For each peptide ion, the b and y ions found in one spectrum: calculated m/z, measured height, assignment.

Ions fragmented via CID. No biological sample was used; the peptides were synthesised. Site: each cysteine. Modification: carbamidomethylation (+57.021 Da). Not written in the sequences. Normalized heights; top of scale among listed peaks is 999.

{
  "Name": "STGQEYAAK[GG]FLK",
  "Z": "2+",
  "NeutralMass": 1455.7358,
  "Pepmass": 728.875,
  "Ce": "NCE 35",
  "mz": [246.108, 260.197, 374.167, 396.242, 407.265, 503.210, 525.746, 542.295, 599.280, 606.325, 634.835, 649.403, 655.822, 666.273, 685.359, 720.440, 737.310, 791.477, 808.347, 954.541, 1050.485, 1083.583, 1197.553, 1211.642, 1268.663, 1310.638],
  "height": [60, 70, 50, 10, 270, 130, 10, 40, 230, 110, 649, 330, 110, 120, 180, 999, 20, 470, 70, 579, 210, 310, 60, 50, 70, 210],
  "label": ["b3", "y2", "b4", "y6(2+)", "y3", "b5", "b9(2+)", "y8(2+)", "b10(2+)", "y9(2+)", "y10(2+)", "y4", "b11(2+)", "b6", "y11(2+)", "y5", "b7", "y6", "b8", "y7", "b9", "y8", "b10", "y9", "y10", "b11"]
}

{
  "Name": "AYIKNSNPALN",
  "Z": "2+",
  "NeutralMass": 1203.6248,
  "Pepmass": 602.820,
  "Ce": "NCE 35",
  "mz": [235.108, 246.145, 317.182, 348.192, 396.206, 414.235, 444.732, 476.287, 480.251, 485.769, 528.278, 536.793, 567.301, 590.330, 677.362, 729.353, 791.405, 857.448, 888.457, 959.495, 970.532, 1072.579],
  "height": [60, 110, 10, 70, 30, 579, 20, 20, 490, 70, 400, 999, 30, 20, 60, 90, 559, 100, 20, 330, 70, 180],
  "label": ["b2", "y2", "y3", "b3", "b7(2+)", "y4", "b8(2+)", "b4", "b9(2+)", "y9(2+)", "y5", "b10(2+)", "y10(2+)", "b5", "b6", "y7", "b7", "y8", "b8", "b9", "y9", "b10"]
}

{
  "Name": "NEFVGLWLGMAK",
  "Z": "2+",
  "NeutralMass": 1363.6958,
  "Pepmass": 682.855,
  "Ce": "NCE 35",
  "mz": [218.150, 244.093, 349.190, 391.161, 406.212, 487.778, 490.230, 519.296, 547.251, 561.312, 625.834, 660.335, 705.375, 818.459, 846.414, 875.481, 959.499, 974.549, 1016.520, 1121.618, 1147.560, 1218.598],
  "height": [20, 140, 80, 500, 180, 10, 310, 130, 70, 70, 50, 240, 340, 120, 70, 999, 130, 440, 100, 430, 80, 40],
  "label": ["y2", "b2", "y3", "b3", "y4", "y9(2+)", "b4", "y5", "b5", "y10(2+)", "y11(2+)", "b6", "y6", "y7", "b7", "y8", "b8", "y9", "b9", "y10", "b10", "b11"]
}

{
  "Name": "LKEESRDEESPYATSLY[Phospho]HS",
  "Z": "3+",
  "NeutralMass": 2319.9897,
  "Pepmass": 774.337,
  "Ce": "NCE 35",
  "mz": [242.186, 243.109, 243.573, 300.115, 343.631, 371.229, 372.206, 429.673, 429.719, 486.138, 494.241, 500.271, 511.205, 558.762, 559.731, 587.304, 599.223, 602.278, 603.247, 650.804, 667.769, 686.255, 732.290, 743.405, 767.855, 787.302, 789.803, 818.378, 858.339, 858.432, 861.894, 867.854, 911.370, 918.437, 975.891, 987.474, 1021.403, 1039.951, 1116.517, 1118.455, 1203.549, 1205.487, 1300.602],
  "height": [20, 40, 10, 10, 20, 30, 20, 20, 60, 40, 50, 30, 10, 160, 999, 80, 50, 340, 300, 160, 80, 140, 160, 579, 70, 190, 20, 10, 20, 180, 30, 10, 120, 160, 60, 70, 70, 370, 120, 270, 280, 90, 70],
  "label": ["b2", "y2", "y3(2+)", "y4(2+)", "y5(2+)", "b3", "b6(2+)", "y7(2+)", "b7(2+)", "y3", "b8(2+)", "b4", "y8(2+)", "b9(2+)", "y9(2+)", "b5", "y4", "b10(2+)", "y10(2+)", "b11(2+)", "y11(2+)", "y5", "y12(2+)", "b6", "b13(2+)", "y6", "y13(2+)", "b14(2+)", "y7", "b7", "b15(2+)", "y14(2+)", "y15(2+)", "b16(2+)", "y16(2+)", "b8", "y8", "b17(2+)", "b9", "y9", "b10", "y10", "b11"]
}

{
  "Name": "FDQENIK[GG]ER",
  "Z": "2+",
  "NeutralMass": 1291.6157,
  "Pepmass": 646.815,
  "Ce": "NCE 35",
  "mz": [263.103, 304.162, 387.217, 391.161, 451.738, 495.238, 515.767, 520.204, 546.299, 559.759, 573.281, 634.247, 659.383, 747.331, 773.426, 902.469, 989.469, 1030.528, 1118.511, 1145.555],
  "height": [70, 300, 40, 100, 30, 40, 420, 240, 999, 180, 559, 60, 240, 250, 519, 390, 110, 80, 110, 30],
  "label": ["b2", "y2", "y5(2+)", "b3", "y6(2+)", "b7(2+)", "y7(2+)", "b4", "y3", "b8(2+)", "y8(2+)", "b5", "y4", "b6", "y5", "y6", "b7", "y7", "b8", "y8"]
}

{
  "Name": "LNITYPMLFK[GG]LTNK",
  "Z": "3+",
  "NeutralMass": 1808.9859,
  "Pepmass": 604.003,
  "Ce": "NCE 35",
  "mz": [228.134, 261.156, 341.218, 362.203, 432.751, 442.266, 475.287, 489.293, 554.813, 684.871, 702.382, 717.425, 724.902, 735.395, 791.937, 832.447, 833.423, 848.958, 864.494, 946.507, 977.578, 1108.618, 1205.671],
  "height": [330, 20, 110, 40, 60, 30, 70, 50, 20, 639, 20, 50, 10, 829, 999, 20, 40, 170, 70, 30, 40, 20, 30],
  "label": ["b2", "y2", "b3", "y3", "y6(2+)", "b4", "y4", "y7(2+)", "y8(2+)", "y10(2+)", "b6", "y5", "b11(2+)", "y11(2+)", "y12(2+)", "b13(2+)", "b7", "y13(2+)", "y6", "b8", "y7", "y8", "y9"]
}

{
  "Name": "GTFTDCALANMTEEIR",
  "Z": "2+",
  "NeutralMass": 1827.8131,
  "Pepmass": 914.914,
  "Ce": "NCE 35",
  "mz": [288.203, 417.246, 522.219, 538.774, 546.288, 574.292, 647.336, 682.250, 711.821, 753.287, 762.345, 778.376, 835.879, 866.371, 886.403, 892.419, 937.408, 963.456, 1051.451, 1076.541, 1147.578, 1182.492, 1283.539, 1307.608, 1412.582, 1422.635, 1523.683, 1541.625, 1654.709],
  "height": [40, 140, 30, 20, 190, 80, 440, 50, 30, 150, 80, 270, 130, 400, 50, 949, 240, 999, 90, 360, 190, 90, 70, 220, 90, 40, 20, 130, 170],
  "label": ["y2", "y3", "b5", "y9(2+)", "y4", "y10(2+)", "y5", "b6", "y12(2+)", "b7", "y13(2+)", "y6", "y14(2+)", "b8", "y15(2+)", "y7", "b9", "y8", "b10", "y9", "y10", "b11", "b12", "y11", "b13", "y12", "y13", "b14", "b15"]
}

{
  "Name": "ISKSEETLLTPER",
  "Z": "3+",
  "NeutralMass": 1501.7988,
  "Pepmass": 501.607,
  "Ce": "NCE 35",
  "mz": [175.119, 201.123, 251.635, 304.162, 308.177, 329.218, 364.719, 388.195, 401.214, 415.243, 444.737, 479.764, 545.293, 551.803, 615.346, 651.849, 674.336, 695.365, 728.430, 775.383, 888.467, 1001.551, 1102.599],
  "height": [92, 138, 92, 46, 108, 108, 61, 77, 999, 31, 891, 15, 31, 738, 907, 15, 169, 61, 31, 277, 400, 92, 15],
  "label": ["y1", "b2", "y4(2+)", "y2", "y5(2+)", "b3", "y6(2+)", "b7(2+)", "y3", "y7(2+)", "b8(2+)", "y8(2+)", "b5", "b10(2+)", "y5", "y11(2+)", "b6", "y12(2+)", "y6", "b7", "b8", "b9", "b10"]
}

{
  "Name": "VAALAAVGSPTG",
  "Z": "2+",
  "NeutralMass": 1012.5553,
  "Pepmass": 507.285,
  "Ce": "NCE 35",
  "mz": [171.113, 242.150, 274.140, 355.234, 361.172, 418.193, 426.271, 497.308, 517.262, 588.299, 596.377, 653.398, 659.336, 740.430, 772.420, 843.457],
  "height": [20, 50, 160, 60, 90, 649, 270, 999, 799, 380, 979, 100, 220, 130, 280, 10],
  "label": ["b2", "b3", "y3", "b4", "y4", "y5", "b5", "b6", "y6", "y7", "b7", "b8", "y8", "b9", "y9", "y10"]
}

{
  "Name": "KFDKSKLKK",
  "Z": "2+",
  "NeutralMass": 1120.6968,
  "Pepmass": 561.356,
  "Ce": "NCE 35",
  "mz": [258.697, 275.208, 276.171, 388.292, 391.198, 423.774, 488.303, 497.308, 516.387, 519.293, 603.419, 606.325, 731.514, 734.420, 846.541, 847.504, 975.599, 993.609],
  "height": [20, 50, 40, 40, 180, 40, 999, 569, 30, 90, 130, 20, 210, 90, 170, 270, 410, 310],
  "label": ["y4(2+)", "y2", "b2", "y3", "b3", "y7(2+)", "b8(2+)", "y8(2+)", "y4", "b4", "y5", "b5", "y6", "b6", "y7", "b7", "b8", "y8"]
}

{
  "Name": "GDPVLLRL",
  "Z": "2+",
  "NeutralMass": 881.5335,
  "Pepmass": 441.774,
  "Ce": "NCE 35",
  "mz": [132.102, 173.056, 257.689, 270.108, 288.203, 355.750, 369.177, 376.227, 401.287, 413.263, 482.261, 514.371, 595.345, 613.440, 710.492, 751.446],
  "height": [122, 37, 12, 97, 341, 950, 305, 999, 609, 305, 378, 597, 183, 73, 85, 329],
  "label": ["y1", "b2", "y4(2+)", "b3", "y2", "y6(2+)", "b4", "b7(2+)", "y3", "y7(2+)", "b5", "y4", "b6", "y5", "y6", "b7"]
}